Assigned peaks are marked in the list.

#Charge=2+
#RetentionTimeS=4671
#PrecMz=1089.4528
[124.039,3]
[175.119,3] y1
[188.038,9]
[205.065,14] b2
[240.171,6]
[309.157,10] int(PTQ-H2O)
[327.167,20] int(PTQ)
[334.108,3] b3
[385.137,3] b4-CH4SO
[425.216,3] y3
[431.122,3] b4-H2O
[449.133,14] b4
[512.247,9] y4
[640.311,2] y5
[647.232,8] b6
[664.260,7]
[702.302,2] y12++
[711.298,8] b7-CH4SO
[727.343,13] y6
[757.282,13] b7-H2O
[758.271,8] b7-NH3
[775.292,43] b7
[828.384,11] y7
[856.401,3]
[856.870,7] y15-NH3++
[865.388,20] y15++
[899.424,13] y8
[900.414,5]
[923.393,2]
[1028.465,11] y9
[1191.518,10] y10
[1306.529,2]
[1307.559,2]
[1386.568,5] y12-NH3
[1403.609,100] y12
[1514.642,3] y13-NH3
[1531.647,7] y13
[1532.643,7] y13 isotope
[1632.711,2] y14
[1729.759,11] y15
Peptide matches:
* GM(ox)EDPTQPDYEATSQSYSR (prob. 99%)
Mods: oxidation on M2
Molecular formula: C89H132N24O38S
Theoretical neutral mass: 2176.8855 Da
Precursor mass error: +2.5 ppm
Order taken from the database: G1-M2, P8-D9, Y17-S18

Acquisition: Material from Homo sapiens was analysed. Experimental condition: method: Q Exactive, LC-MS/MS. The fragments were produced by HCD.